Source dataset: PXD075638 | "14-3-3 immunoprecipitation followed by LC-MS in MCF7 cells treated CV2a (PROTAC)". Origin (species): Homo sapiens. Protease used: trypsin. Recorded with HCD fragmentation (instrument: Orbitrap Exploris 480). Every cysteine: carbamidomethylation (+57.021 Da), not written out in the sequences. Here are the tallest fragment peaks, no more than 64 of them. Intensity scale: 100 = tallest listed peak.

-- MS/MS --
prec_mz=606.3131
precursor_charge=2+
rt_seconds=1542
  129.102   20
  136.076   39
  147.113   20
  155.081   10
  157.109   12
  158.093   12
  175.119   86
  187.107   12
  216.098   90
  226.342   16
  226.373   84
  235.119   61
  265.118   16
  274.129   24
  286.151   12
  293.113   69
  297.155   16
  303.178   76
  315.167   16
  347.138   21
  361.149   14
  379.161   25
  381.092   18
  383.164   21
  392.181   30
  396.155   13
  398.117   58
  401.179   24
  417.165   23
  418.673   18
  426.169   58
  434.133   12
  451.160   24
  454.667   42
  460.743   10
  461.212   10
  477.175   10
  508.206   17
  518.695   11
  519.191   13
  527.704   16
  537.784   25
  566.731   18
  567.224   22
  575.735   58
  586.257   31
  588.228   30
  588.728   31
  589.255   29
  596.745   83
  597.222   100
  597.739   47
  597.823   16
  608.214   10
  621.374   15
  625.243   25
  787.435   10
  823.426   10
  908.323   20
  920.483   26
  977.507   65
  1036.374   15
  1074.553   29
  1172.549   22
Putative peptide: HPGPSDTVVFR [99%]
PTMs: none | Molecular formula: C54H82N16O16 | Calculated monoisotopic mass: 1210.6095 Da | Precursor error: +1.8 ppm | Bonds covered: 6 of 10 | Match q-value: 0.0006 | Protein match: Rho guanine nucleotide exchange factor 5 (ARHGEF5, Q12774) | Protein positions: 1061-1071
Peak annotations:
175.119 y1
621.374 y5
823.426 y7
920.483 y8
460.743 y8 2+
977.507 y9
1074.553 y10
537.784 y10 2+
235.119 b2
157.109 y1-H2O
158.093 y1-NH3
274.129 b3-H2O